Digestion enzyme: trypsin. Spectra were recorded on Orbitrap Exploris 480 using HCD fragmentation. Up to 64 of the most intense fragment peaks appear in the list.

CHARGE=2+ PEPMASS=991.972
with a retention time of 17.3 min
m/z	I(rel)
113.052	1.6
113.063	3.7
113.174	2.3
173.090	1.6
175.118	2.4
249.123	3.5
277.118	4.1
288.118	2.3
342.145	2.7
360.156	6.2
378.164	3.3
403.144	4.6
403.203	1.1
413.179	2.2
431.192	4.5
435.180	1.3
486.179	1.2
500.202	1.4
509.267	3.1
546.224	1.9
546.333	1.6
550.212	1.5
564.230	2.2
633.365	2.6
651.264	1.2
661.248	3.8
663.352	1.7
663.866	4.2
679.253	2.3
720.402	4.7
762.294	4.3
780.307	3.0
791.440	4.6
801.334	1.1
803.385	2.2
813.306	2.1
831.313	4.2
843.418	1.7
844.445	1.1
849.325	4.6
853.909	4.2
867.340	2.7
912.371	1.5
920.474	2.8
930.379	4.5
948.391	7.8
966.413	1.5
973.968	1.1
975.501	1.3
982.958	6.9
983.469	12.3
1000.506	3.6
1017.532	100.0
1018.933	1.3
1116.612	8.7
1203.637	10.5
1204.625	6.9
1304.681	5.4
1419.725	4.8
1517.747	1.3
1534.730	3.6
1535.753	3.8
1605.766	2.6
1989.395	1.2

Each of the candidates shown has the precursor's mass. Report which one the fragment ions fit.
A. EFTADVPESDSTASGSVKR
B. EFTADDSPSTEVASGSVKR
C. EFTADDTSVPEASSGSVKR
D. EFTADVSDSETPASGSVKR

EFTADDTSVPEASSGSVKR, labeled C.

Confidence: 0.99
Explained peaks: y10 1017.53; prec-NH3^2 983.47; y12 1203.64; y11 1116.61; b9-H2O 948.39; prec-H2O^2 982.96; b3-H2O 360.16; y13 1304.68; y14 1419.73; y7 720.40; y8 791.44; int(TADD) 403.14; b8-H2O 849.33; b4-H2O 431.19; b7-H2O 762.29; y17^2 853.91; b2 277.12; b6-H2O 661.25; y10-NH3 1000.51; y15 1534.73; a2 249.12; b3 378.16; y10^2 509.27; b7 780.31; y9 920.47; b8 867.34; y16 1605.77; y6 633.37; y1 175.12; int(TAD) 288.12; b6 679.25; b5 564.23; y16^2 803.39; b5-H2O 546.22; int(TA) 173.09; y5 546.33; b9 966.41; a6 651.26